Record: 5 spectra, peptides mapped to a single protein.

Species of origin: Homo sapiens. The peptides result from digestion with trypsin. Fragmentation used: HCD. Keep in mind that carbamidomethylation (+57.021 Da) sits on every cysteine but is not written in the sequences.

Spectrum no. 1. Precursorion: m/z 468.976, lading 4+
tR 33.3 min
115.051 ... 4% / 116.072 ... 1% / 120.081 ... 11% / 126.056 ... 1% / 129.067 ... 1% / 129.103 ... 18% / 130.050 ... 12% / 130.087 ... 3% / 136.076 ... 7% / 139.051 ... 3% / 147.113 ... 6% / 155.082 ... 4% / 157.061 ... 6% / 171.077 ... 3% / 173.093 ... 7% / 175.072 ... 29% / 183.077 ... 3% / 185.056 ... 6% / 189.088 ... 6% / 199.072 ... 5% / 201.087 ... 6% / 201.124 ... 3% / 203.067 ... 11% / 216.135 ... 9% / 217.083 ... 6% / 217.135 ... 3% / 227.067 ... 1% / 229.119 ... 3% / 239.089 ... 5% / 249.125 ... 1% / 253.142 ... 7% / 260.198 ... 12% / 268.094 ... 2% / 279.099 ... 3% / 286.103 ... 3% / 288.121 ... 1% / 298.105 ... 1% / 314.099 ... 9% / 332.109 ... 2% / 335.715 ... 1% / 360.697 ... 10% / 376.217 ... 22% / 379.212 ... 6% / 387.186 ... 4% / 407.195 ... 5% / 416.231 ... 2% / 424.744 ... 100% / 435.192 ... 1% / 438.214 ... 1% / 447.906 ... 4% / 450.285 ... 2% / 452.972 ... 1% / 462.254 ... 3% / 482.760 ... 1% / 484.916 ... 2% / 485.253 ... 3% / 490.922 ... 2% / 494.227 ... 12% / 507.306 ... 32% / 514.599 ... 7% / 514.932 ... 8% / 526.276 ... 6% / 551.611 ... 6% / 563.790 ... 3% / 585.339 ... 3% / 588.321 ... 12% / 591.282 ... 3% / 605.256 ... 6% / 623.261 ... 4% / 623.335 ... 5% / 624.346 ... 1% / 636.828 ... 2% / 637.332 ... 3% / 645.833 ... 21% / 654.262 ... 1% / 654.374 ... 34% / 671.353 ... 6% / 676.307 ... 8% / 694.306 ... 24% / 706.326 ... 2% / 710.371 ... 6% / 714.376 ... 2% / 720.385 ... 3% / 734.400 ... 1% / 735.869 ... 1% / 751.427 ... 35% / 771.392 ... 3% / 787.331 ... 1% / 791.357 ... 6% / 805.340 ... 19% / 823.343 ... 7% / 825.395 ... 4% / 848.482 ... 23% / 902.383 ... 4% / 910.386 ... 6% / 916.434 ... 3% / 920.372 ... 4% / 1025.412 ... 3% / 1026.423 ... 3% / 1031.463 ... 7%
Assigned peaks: 147.113 y1 +K; 450.285 y3 +FR; 507.306 y4 +G; 654.374 y5 +F; 751.427 y6 +P; 376.217 y6²⁺; 848.482 y7 +P; 424.744 y7²⁺; 563.790 y9²⁺ +YD; 671.353 y11²⁺ +SK; 447.906 y11³⁺; 735.869 y12²⁺ +E; 490.922 y12³⁺; 771.392 y13²⁺ +A; 514.599 y13³⁺; 203.067 b2 +DS; 332.109 b3 +E; 910.386 b8; 1025.412 b9 +D; 129.103 y1-H2O; 130.087 y1-NH3; 217.135 y3-NH3²⁺; 734.400 y6-NH3; 416.231 y7-NH3²⁺; 185.056 b2-H2O; 314.099 b3-H2O; 175.072 a2; 173.093 int(EA-CO); 183.077 int(EA-H2O); 189.088 int(SE-CO); 199.072 int(SE-H2O); 201.087 int(EA); 216.135 int(SK); 217.083 int(SE); 279.099 int(YD); 288.121 int(SEA); 407.195 int(KYD); 494.227 int(SKYD); 120.081 Imm-F; 136.076 Imm-Y; 514.932 y13³⁺ iso1; 1026.423 b9 iso1
Proposed peptides:
1. DSEAESKYDPPFGFRK, 0.99

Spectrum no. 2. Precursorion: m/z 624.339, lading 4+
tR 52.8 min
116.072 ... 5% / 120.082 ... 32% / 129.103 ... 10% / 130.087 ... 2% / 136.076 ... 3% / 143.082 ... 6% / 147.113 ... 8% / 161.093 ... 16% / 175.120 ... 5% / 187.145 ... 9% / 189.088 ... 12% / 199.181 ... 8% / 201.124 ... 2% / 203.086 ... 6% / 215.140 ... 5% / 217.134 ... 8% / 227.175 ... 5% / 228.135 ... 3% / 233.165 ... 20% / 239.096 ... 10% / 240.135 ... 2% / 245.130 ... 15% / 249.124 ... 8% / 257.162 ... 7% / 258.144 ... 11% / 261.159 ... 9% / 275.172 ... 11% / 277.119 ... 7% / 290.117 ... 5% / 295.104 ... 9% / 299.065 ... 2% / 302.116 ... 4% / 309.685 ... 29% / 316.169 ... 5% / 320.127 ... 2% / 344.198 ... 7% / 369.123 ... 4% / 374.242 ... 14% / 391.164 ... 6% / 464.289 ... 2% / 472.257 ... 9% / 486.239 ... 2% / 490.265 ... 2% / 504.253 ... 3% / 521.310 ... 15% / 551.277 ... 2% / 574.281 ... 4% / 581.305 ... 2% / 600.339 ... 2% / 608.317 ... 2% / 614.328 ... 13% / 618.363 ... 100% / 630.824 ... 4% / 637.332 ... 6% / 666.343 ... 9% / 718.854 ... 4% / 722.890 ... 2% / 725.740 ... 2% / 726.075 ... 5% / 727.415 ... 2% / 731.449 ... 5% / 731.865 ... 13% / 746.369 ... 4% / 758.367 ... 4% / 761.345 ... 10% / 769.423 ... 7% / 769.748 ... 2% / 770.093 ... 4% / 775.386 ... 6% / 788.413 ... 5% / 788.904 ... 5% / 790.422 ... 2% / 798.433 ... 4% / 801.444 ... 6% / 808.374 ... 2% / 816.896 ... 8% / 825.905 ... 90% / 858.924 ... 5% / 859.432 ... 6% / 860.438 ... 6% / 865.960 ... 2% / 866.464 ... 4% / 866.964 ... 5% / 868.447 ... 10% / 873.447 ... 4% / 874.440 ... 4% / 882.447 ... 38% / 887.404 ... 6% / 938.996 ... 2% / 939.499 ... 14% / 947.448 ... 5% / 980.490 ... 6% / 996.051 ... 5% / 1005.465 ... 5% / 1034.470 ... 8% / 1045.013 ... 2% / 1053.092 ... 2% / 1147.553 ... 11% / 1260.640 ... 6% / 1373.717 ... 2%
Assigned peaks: 147.113 y1 +K; 275.172 y2 +Q; 374.242 y3 +V; 521.310 y4 +F; 261.159 y4²⁺; 618.363 y5 +P; 309.685 y5²⁺; 731.449 y6 +L; 801.444 y13²⁺; 865.960 y14²⁺ +E; 939.499 y15²⁺ +F; 996.051 y16²⁺ +L; 725.740 y18³⁺ +AL; 769.423 y19³⁺ +M; 798.433 y20³⁺ +S; 189.088 b2 +TS; 320.127 b3 +M; 391.164 b4 +A; 504.253 b5 +L; 718.854 b12²⁺; 825.905 b14²⁺ +VD; 882.447 b15²⁺ +L; 938.996 b16²⁺ +L; 129.103 y1-H2O; 130.087 y1-NH3; 257.162 y2-H2O; 258.144 y2-NH3; 302.116 b3-H2O; 486.239 b5-H2O; 666.343 b11-H2O²⁺; 816.896 b14-H2O²⁺; 873.447 b15-H2O²⁺; 161.093 a2; 199.181 int(LL-CO); 203.086 int(MA); 217.134 int(PF-CO); 227.175 int(LL); 228.135 int(VQ); 245.130 int(PF); 249.124 int(FE-CO); 277.119 int(FE); 290.117 int(SMA); 316.169 int(MAL); 344.198 int(PFV); 472.257 int(PFVQ); 120.082 Imm-F; 136.076 Imm-Y; 726.075 y18³⁺ iso1; 866.464 y14²⁺ iso1; 866.964 y14²⁺ iso2
Proposed peptides:
1. TSMALLFEHRYSVDLLPFVQK, 0.99

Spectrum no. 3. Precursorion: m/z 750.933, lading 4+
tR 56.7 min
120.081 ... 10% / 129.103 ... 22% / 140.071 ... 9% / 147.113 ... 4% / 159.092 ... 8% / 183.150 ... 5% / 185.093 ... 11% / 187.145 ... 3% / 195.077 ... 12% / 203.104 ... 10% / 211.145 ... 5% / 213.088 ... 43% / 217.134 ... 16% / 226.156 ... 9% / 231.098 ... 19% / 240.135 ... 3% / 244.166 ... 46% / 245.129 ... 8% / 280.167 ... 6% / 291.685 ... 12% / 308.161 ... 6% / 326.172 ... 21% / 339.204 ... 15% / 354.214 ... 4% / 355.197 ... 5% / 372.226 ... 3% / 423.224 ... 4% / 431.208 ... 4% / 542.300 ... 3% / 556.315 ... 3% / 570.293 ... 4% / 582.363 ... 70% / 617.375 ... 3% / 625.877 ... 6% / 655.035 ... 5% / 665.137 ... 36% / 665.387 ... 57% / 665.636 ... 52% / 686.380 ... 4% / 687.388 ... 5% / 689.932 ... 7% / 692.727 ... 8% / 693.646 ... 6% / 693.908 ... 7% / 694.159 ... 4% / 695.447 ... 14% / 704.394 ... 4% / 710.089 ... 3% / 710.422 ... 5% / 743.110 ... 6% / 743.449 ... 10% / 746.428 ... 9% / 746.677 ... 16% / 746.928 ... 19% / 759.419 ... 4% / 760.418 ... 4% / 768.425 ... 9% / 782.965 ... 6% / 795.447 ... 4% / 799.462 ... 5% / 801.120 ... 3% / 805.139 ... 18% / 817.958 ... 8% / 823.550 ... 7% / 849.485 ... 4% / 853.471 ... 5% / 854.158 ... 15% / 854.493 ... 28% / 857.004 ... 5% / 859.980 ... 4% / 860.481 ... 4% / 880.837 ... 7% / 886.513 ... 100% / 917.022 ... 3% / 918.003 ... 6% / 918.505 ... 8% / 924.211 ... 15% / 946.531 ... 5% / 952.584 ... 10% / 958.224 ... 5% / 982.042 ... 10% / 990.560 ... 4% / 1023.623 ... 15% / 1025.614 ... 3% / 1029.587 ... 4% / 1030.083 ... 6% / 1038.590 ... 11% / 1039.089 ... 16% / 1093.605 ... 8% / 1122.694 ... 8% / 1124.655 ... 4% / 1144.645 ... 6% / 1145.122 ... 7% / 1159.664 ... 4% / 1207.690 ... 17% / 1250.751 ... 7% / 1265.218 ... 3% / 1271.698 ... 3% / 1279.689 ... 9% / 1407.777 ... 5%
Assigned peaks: 147.113 y1 +K; 244.166 y2 +P; 372.226 y3 +Q; 582.363 y5 +PL; 291.685 y5²⁺; 695.447 y6 +I; 823.550 y7 +K; 952.584 y8 +E; 1023.623 y9 +A; 1122.694 y10 +V; 1250.751 y11 +Q; 625.877 y11²⁺; 689.932 y12²⁺ +K; 782.965 y13²⁺ +W; 710.089 y17³⁺; 743.110 y18³⁺ +V; 805.139 y19³⁺ +W; 854.158 y20³⁺ +F; 886.513 y21³⁺ +P; 665.137 y21⁴⁺; 924.211 y22³⁺ +L; 231.098 b2 +ET; 129.103 y1-H2O; 226.156 y2-H2O; 354.214 y3-H2O; 355.197 y3-NH3; 213.088 b2-H2O; 326.172 b3-H2O; 423.224 b4-H2O; 570.293 b5-H2O; 1271.698 b10-H2O; 1145.122 b18-NH3²⁺; 203.104 a2; 746.428 precursor-H2O⁴⁺; 746.677 precursor-NH3⁴⁺; 183.150 int(LP-CO); 211.145 int(LP); 217.134 int(PF-CO); 245.129 int(PF); 339.204 int(PLQ); 431.208 int(PFW); 686.380 int(PFWVR); 799.462 int(PFWVRL); 120.081 Imm-F; 159.092 Imm-W; 665.387 y21⁴⁺ iso1; 665.636 y21⁴⁺ iso2; 710.422 y17³⁺ iso1; 743.449 y18³⁺ iso1; 746.928 precursor-NH3⁴⁺ iso1; 854.493 y20³⁺ iso1
Proposed peptides:
1. ETLPFWVRLFFWKQVAEKIPLQPK, 0.99

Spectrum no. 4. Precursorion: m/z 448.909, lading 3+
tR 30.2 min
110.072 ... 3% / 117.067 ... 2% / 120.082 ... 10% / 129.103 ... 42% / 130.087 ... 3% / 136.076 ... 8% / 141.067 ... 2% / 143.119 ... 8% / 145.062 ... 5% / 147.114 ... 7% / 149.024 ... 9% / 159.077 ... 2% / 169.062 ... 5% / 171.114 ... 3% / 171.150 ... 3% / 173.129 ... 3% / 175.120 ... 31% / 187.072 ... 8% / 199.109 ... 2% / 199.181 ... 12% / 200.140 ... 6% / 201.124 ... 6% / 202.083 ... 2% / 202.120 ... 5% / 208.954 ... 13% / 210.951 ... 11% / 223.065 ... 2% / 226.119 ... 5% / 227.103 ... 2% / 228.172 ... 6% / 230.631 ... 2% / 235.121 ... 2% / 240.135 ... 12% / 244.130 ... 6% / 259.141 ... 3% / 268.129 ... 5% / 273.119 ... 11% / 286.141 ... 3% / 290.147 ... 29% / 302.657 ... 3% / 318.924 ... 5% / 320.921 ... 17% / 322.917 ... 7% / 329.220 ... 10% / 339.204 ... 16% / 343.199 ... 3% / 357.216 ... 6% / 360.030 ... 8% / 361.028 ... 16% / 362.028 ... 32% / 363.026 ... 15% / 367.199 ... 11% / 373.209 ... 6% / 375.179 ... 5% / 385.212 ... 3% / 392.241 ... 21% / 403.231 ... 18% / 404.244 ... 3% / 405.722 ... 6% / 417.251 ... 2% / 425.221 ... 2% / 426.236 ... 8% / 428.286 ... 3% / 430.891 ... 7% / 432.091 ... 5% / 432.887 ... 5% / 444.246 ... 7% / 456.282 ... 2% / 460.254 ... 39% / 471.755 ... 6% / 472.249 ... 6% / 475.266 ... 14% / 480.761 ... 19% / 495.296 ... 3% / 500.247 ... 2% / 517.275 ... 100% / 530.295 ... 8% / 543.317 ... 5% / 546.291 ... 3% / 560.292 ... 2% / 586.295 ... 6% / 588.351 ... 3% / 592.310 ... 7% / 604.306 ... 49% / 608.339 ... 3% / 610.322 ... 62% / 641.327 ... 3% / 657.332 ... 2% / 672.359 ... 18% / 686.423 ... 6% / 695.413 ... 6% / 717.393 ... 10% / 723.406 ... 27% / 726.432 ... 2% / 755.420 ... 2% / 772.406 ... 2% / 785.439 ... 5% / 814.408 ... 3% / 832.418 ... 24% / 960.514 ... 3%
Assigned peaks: 175.120 y1 +R; 290.147 y2 +D; 403.231 y3 +I; 202.120 y3²⁺; 460.254 y4 +G; 230.631 y4²⁺; 517.275 y5 +G; 259.141 y5²⁺; 604.306 y6 +S; 302.657 y6²⁺; 717.393 y7 +L; 832.418 y8 +D; 960.514 y9 +K; 480.761 y9²⁺; 530.295 y10²⁺ +V; 608.339 y12²⁺ +GV; 187.072 b2 +EG; 286.141 b3 +V; 385.212 b4 +V; 471.755 b10²⁺; 273.119 y2-NH3; 500.247 y5-NH3; 586.295 y6-H2O; 814.408 y8-H2O; 472.249 y9-NH3²⁺; 169.062 b2-H2O; 268.129 b3-H2O; 367.199 b4-H2O; 495.296 b5-H2O; 610.322 b6-H2O; 723.406 b7-H2O; 405.722 b8-H2O²⁺; 159.077 a2; 357.216 a4; 117.067 int(SG-CO); 143.119 int(GI-CO); 145.062 int(SG); 171.114 int(GI); 173.129 int(LS-CO); 201.124 int(LS); 202.083 int(SGG); 228.172 int(VK); 244.130 int(KD); 343.199 int(VKD); 444.246 int(KDLS); 456.282 int(VKDL)
Proposed peptides:
1. EGVVKDLSGGIDR, 0.99

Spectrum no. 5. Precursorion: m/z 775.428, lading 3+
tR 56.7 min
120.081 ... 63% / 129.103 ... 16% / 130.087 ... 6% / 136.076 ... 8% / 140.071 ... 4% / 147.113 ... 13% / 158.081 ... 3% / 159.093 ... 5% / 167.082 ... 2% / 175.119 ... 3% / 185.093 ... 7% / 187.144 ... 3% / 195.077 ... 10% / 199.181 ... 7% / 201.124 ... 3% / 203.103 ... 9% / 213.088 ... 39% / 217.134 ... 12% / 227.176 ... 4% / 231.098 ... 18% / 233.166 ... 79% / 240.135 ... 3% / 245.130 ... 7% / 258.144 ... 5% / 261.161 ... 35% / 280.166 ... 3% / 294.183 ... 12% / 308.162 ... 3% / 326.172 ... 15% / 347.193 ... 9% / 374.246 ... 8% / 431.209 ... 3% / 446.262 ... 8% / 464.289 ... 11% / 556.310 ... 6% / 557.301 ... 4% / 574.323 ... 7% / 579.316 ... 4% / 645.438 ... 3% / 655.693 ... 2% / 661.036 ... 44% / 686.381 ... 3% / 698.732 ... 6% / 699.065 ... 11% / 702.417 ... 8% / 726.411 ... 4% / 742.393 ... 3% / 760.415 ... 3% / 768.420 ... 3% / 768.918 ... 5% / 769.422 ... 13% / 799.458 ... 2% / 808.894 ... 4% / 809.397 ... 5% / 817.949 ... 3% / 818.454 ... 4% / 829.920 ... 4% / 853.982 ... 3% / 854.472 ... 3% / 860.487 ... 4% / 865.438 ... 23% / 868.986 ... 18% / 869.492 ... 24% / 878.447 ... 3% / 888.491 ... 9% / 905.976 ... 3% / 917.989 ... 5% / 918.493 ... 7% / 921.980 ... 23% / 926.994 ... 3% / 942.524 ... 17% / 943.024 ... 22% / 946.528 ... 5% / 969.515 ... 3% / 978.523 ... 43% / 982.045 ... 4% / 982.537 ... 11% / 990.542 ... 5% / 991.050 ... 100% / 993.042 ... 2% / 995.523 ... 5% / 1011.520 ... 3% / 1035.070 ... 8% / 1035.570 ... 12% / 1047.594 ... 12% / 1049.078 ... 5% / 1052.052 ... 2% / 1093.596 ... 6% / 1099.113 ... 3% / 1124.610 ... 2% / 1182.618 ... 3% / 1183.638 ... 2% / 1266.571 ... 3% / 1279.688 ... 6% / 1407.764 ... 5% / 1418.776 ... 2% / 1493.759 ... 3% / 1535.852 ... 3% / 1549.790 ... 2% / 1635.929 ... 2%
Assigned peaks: 147.113 y1 +K; 347.193 y3 +AE; 446.262 y4 +V; 574.323 y5 +Q; 702.417 y6 +K; 888.491 y7 +W; 1035.570 y8 +F; 726.411 y11²⁺ +RLF; 868.986 y13²⁺ +WV; 942.524 y14²⁺ +F; 991.050 y15²⁺ +P; 661.036 y15³⁺; 1047.594 y16²⁺ +L; 698.732 y16³⁺; 231.098 b2 +ET; 129.103 y1-H2O; 130.087 y1-NH3; 258.144 y2-H2O; 556.310 y5-H2O; 557.301 y5-NH3; 982.045 y15-H2O²⁺; 982.537 y15-NH3²⁺; 213.088 b2-H2O; 326.172 b3-H2O; 1418.776 b11-H2O; 203.103 a2; 769.422 precursor-H2O³⁺; 217.134 int(PF-CO); 233.166 int(LF-CO); 245.130 int(PF); 261.161 int(LF); 431.209 int(PFW); 686.381 int(PFWVR); 799.458 int(PFWVRL); 120.081 Imm-F; 159.093 Imm-W; 699.065 y16³⁺ iso1; 869.492 y13²⁺ iso1; 943.024 y14²⁺ iso1
Proposed peptides:
1. ETLPFWVRLFFWKQVAEK, 0.99

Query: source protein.
Lactosylceramide alpha-2,3-sialyltransferase (ST3GAL5, Q9UNP4).

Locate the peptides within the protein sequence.
TSMALLFEHRYSVDLLPFVQK (127-147), DSEAESKYDPPFGFRK (151-166), ETLPFWVRLFFWKQVAEK (281-298), ETLPFWVRLFFWKQVAEKIPLQPK (281-304), EGVVKDLSGGIDR (404-416).

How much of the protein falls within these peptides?
74 of 418 residues (18%).